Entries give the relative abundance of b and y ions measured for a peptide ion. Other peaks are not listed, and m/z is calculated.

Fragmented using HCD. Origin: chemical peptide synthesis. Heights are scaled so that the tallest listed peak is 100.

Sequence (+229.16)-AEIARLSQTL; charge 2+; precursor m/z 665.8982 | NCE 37
132.1019 [21] (y1); 233.1496 [64] (y2); 301.2073 [67] (b1); 359.2163 [4] (y6^2); 361.2082 [8] (y3)
385.7397 [75] (b5^2); 430.2499 [100] (b2); 442.2818 [11] (b6^2); 448.2402 [4] (y4); 485.7978 [22] (b7^2)
543.3340 [88] (b3); 549.8271 [53] (b8^2); 600.3509 [61] (b9^2); 614.3711 [58] (b4); 717.4254 [15] (y6)
770.4722 [7] (b5); 788.4625 [31] (y7); 883.5563 [4] (b6); 901.5466 [44] (y8); 970.5883 [8] (b7)
1030.5891 [40] (y9); 1098.6469 [6] (b8)

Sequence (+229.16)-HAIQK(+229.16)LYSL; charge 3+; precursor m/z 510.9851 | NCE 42
110.0706 [3] (immonium H); 132.1019 [14] (y1); 184.1182 [11] (b1^2); 219.1339 [21] (y2); 219.6367 [13] (b2^2)
276.1788 [9] (b3^2); 340.2081 [23] (b4^2); 367.2291 [70] (b1); 438.2662 [100] (b2); 518.8370 [68] (b5^2)
551.3503 [43] (b3); 575.3790 [13] (b6^2); 656.9107 [1] (b7^2); 679.4089 [8] (b4); 852.5392 [3] (y5)

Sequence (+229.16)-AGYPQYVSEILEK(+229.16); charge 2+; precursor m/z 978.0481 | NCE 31
301.2073 [19] (b1); 358.2288 [19] (b2); 376.2757 [58] (y1); 505.3183 [19] (y2); 521.2921 [100] (b3)
618.4024 [20] (y3); 717.9057 [7] (y10^2); 731.4865 [15] (y4); 746.4034 [7] (b5); 860.5291 [8] (y5)
909.4668 [14] (b6); 947.5611 [37] (y6); 1008.5352 [19] (b7); 1046.6295 [20] (y7); 1209.6929 [8] (y8)
1224.6099 [18] (b9); 1337.7513 [17] (y9); 1434.8042 [87] (y10); 1579.8206 [18] (b12); 1597.8674 [7] (y11)

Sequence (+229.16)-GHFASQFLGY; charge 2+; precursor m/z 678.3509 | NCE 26
182.0812 [6] (y1); 239.1026 [4] (y2); 352.1867 [5] (y3); 365.1977 [2] (b5^2); 424.2506 [3] (b2)
429.2270 [56] (b6^2); 499.2551 [3] (y4); 502.7612 [100] (b7^2); 559.3032 [22] (b8^2); 571.3190 [3] (b3)
587.8140 [24] (b9^2); 642.3561 [11] (b4); 729.3881 [7] (b5); 857.4467 [22] (b6); 1004.5151 [17] (b7)
1117.5992 [3] (b8)

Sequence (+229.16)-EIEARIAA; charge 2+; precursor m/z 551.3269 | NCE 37
161.0921 [21] (y2); 274.1761 [4] (y3); 359.2128 [45] (b1); 414.7425 [91] (b5^2); 430.2773 [16] (y4)
471.2845 [13] (b6^2); 472.2969 [38] (b2); 501.3144 [85] (y5); 506.8031 [20] (b7^2); 601.3395 [100] (b3)
630.3569 [12] (y6); 672.3766 [28] (b4); 743.4410 [31] (y7); 828.4777 [3] (b5)

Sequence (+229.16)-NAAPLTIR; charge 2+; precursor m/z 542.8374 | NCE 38
175.1190 [79] (y1); 288.2030 [8] (y2); 344.2131 [28] (b1); 371.2345 [1] (y7^2); 389.2507 [4] (y3)
415.2502 [35] (b2); 486.2874 [100] (b3); 583.3401 [10] (b4); 599.3875 [24] (y5); 670.4246 [16] (y6)
696.4242 [35] (b5); 741.4617 [20] (y7); 797.4719 [35] (b6); 910.5559 [10] (b7)

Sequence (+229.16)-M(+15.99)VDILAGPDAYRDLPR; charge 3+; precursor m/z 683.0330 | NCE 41
175.1190 [51] (y1); 272.1717 [26] (y2); 328.6956 [1] (y5^2); 377.2056 [7] (b1); 385.2558 [100] (y3)
410.2272 [3] (y6^2); 445.7458 [97] (y7^2); 476.2740 [1] (b2); 500.2827 [17] (y4); 551.7856 [7] (y9^2)
580.2964 [13] (y10^2); 591.3010 [30] (b3); 615.8149 [13] (y11^2); 672.3569 [9] (y12^2); 704.3850 [20] (b4)
728.8990 [49] (y13^2); 786.4125 [9] (y14^2); 817.4691 [6] (b5); 835.9467 [10] (y15^2); 890.4843 [9] (y7)
945.5276 [8] (b7); 1159.5854 [6] (y10); 1230.6226 [6] (y11); 1343.7067 [1] (y12)

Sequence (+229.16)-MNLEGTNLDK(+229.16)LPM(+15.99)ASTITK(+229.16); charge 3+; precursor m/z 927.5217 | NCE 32
361.2107 [17] (b1); 376.2757 [25] (y1); 475.2536 [12] (b2); 477.3234 [21] (y2); 547.3099 [8] (y8^2)
588.3377 [12] (b3); 590.4075 [12] (y3); 691.4551 [8] (y4); 717.3802 [21] (b4); 778.4872 [17] (y5)
782.4808 [29] (y10^2); 787.9343 [67] (b10^2); 844.4763 [100] (b11^2); 849.5243 [12] (y6); 875.4494 [8] (b6)
893.0027 [4] (b12^2); 966.5204 [4] (b13^2); 989.4924 [4] (b7); 1032.5924 [8] (y15^2); 1093.6124 [29] (y8)
1102.5764 [4] (b8); 1217.6034 [33] (b9)

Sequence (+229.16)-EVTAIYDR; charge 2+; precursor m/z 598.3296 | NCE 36
175.1190 [100] (y1); 290.1459 [4] (y2); 359.2128 [30] (b1); 453.2092 [5] (y3); 458.2812 [17] (b2)
559.3289 [19] (b3); 630.3660 [68] (b4); 637.3304 [7] (y5); 738.3781 [15] (y6); 743.4501 [47] (b5)
837.4465 [23] (y7); 906.5134 [8] (b6); 1021.5403 [34] (b7)

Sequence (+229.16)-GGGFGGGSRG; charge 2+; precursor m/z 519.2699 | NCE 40
232.1404 [28] (y2); 401.2346 [67] (b3); 481.7539 [41] (b9^2); 490.2368 [53] (y6); 548.3030 [74] (b4)
605.3245 [70] (b5); 662.3459 [89] (b6); 719.3674 [100] (b7); 751.3482 [42] (y9); 806.3994 [56] (b8)

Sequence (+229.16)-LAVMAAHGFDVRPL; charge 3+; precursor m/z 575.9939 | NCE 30
229.1547 [11] (y2); 343.2543 [6] (b1); 414.2914 [11] (b2); 462.2704 [27] (b7^2); 470.7536 [60] (y8^2)
484.3242 [92] (y4); 490.7811 [28] (b8^2); 506.2722 [4] (y9^2); 513.3598 [29] (b3); 564.3153 [6] (b9^2)
599.3511 [14] (y5); 621.8287 [52] (b10^2); 644.4003 [31] (b4); 656.8452 [29] (y12^2); 715.4374 [50] (b5)
746.4196 [16] (y6); 749.4135 [15] (b12^2); 786.4745 [100] (b6); 803.4410 [91] (y7); 940.4999 [16] (y8)

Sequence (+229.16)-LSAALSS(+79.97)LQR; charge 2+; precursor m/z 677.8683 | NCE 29
175.1190 [100] (y1); 303.1775 [23] (y2); 343.2543 [99] (b1); 416.2616 [80] (y3); 430.2863 [31] (b2)
501.3234 [36] (b3); 572.3605 [58] (b4); 685.4446 [85] (b5); 772.4766 [12] (b6); 1012.4823 [6] (y9)
1180.6177 [7] (b9)